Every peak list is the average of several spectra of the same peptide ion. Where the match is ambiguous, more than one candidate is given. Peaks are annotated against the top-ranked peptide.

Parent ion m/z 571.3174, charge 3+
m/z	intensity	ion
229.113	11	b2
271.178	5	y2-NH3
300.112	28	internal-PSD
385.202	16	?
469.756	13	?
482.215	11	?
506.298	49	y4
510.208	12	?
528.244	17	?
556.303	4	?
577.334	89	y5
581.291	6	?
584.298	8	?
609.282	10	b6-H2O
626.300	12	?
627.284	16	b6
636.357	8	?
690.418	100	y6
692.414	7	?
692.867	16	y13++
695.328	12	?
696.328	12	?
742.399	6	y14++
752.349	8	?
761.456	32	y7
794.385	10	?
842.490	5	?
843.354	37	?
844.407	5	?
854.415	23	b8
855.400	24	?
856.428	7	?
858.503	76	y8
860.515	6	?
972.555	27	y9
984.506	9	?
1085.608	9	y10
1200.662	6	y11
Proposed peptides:
  LDVPSDINPALAAFLR (very high, 99%)
Mods: none
Formula: C78H126N20O23
Share of listed intensity explained: 67%
From protein: Peroxidase 2 (PER2, Q9FEQ8)
Location: 220-235
Taxon: Zea mays
Residues whose order the peaks leave open: L1-D2, P4-S5, A13-R16

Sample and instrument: Species sampled: Zea mays. The fragmentation method was CID.